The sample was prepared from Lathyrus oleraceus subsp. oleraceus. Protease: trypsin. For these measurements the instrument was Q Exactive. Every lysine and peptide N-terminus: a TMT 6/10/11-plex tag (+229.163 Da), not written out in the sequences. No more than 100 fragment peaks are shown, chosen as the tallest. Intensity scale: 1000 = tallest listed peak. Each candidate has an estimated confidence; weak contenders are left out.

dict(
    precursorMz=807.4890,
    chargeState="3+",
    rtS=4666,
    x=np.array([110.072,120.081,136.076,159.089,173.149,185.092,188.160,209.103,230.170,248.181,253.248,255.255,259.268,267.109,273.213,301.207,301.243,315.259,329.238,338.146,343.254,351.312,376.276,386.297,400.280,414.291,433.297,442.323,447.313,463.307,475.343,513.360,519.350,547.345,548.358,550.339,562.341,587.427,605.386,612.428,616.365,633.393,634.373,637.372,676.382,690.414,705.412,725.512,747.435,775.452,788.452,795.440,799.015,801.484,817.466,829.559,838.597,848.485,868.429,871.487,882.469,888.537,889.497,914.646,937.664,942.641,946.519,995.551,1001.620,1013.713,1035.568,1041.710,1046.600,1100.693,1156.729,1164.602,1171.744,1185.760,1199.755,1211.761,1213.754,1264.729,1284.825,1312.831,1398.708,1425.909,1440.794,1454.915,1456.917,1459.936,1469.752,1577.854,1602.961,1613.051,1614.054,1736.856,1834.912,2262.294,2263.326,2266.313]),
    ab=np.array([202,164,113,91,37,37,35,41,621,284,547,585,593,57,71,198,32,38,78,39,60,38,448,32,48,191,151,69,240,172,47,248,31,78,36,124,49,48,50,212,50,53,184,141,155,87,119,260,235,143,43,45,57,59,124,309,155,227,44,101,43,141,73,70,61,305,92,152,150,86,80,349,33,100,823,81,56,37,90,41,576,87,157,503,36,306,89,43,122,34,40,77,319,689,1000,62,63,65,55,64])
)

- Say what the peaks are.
  y1 at 376.276 | y2 at 447.313 | y3 at 633.393 | y4 at 690.414 | y5 at 747.435 | y6 at 848.485 | y7 at 995.551 | y10 at 1264.729 | b1 at 587.427 | b3 at 829.559 | b4 at 942.641 | b5 at 1041.710 | b6 at 1156.729 | b7 at 1213.754 | b8 at 1312.831 | b9 at 1425.909 | y3-NH3 at 616.365 | b4-NH3 2+ at 463.307 | a4 at 914.646 | a5 at 1013.713 | a7 at 1185.760 | a8 at 1284.825 | p-H2O 3+ at 801.484 | immonium F at 120.081 | immonium W at 159.089 | whole tag at 230.170

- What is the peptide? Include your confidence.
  {"KLELVN[Deamidated]GVLFTGGWAK": "99%"}

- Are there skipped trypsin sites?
  1, C-terminal to K1.

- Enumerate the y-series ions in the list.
  y1, y2, y3, y4, y5, y6, y7 and y10.

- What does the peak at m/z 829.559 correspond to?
  For m/z 829.559, the assignment is b3: the first 3 residues (KLE), charge 1+.